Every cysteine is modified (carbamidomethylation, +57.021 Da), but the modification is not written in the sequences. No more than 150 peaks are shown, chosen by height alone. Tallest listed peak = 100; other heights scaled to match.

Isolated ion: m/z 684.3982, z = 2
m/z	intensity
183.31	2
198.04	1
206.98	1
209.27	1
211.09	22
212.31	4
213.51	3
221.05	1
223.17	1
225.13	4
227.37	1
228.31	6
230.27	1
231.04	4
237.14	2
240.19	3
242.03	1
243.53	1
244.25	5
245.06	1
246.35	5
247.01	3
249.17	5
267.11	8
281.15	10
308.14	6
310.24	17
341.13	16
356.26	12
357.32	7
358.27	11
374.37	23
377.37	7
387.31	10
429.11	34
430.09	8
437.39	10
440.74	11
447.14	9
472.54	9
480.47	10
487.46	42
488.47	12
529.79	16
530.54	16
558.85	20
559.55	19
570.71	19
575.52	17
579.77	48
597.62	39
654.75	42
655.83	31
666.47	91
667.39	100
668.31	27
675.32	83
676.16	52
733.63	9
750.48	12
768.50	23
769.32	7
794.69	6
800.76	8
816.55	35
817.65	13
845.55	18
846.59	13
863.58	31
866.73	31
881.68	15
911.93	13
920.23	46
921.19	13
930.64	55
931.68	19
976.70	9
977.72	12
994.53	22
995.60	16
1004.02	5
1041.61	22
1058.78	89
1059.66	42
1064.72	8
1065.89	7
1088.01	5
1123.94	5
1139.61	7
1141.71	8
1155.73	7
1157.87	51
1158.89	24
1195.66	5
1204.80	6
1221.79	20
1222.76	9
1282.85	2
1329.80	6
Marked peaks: 667.39 b6, 1058.78 y9, 675.32 p-H2O 2+, 930.64 y8, 1157.87 y10, 579.77 y10 2+, 1059.66 y9 isotope, 487.46 y4, 816.55 y7, 863.58 b8-H2O, 668.31 b6 isotope, 1158.89 y10 isotope, 374.37 y3, 768.50 b7, 994.53 b9, 1221.79 b11, 931.68 y8 isotope, 310.24 b3, 995.60 b9 isotope, 881.68 b8, 817.65 y7 isotope, 356.26 y3-H2O, 977.72 b9-NH3, 488.47 y4 isotope, 750.48 b7-H2O, 1222.76 b11 isotope, 976.70 b9-H2O, 769.32 b7 isotope, 228.31 y2-H2O, 1204.80 b11-NH3, 246.35 y2, 183.31 a2
Best match: [Delta:H(2)C(2)]-ALVQNDTLLQVK
Match probability: 75%
Alternatives: something else (25%)
Neutral mass: 1366.782 Da

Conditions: Source organism: Homo sapiens. Sample conditions: strain: MCF-7; material: cells; extract: immunoprecipitate, in-gel trypsin digest. The digesting enzyme was trypsin. Fragment m/z values are accurate only to about 0.5.